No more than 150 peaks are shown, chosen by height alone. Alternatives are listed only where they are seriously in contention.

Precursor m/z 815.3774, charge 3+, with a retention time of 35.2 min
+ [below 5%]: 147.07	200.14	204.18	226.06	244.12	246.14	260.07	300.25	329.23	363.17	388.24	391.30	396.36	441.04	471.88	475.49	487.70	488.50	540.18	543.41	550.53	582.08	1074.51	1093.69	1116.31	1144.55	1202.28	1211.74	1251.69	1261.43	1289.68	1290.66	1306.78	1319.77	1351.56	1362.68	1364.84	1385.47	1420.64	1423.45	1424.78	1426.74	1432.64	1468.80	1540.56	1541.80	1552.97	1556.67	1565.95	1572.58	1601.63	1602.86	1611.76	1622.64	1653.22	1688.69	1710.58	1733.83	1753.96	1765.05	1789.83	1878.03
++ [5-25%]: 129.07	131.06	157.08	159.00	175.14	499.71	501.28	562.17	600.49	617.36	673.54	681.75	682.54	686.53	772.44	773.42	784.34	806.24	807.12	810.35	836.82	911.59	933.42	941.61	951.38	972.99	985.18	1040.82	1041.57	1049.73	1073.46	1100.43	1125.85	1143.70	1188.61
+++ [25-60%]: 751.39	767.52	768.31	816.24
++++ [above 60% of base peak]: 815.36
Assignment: SASTESGFHNHTDTAEGDVLAAAR (90%)
Monoisotopic mass: 2443.1000 Da
Precursor mass error: +4.2 ppm
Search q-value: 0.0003
Species: Mus musculus
Neutral mass: 2443.110 Da
Annotation:
131.06,a2
157.08,y1-18
175.14,y1
300.25,y3-17
329.23,b4-18
388.24,y4
501.28,y5
600.49,y6
767.52,b8
772.44,y8 or b15(2+)
836.82,b16(2+)
941.61,y18(2+)
985.18,y19(2+)
1049.73,y20(2+)
1073.46,y11
1074.51,y11 M+1
1143.70,y22(2+)
1188.61,y12
1289.68,y13
1426.74,y14

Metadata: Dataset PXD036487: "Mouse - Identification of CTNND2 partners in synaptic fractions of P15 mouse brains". Material from Mus musculus was analysed. Experimental condition: strain: Swiss; material: brain synaptic membrane fraction; time: postnatal day 15. The peptides come from proteins digested with trypsin. How were the spectra acquired? On Orbitrap Fusion, using HCD. Expect fragment mass errors of up to 0.5 m/z.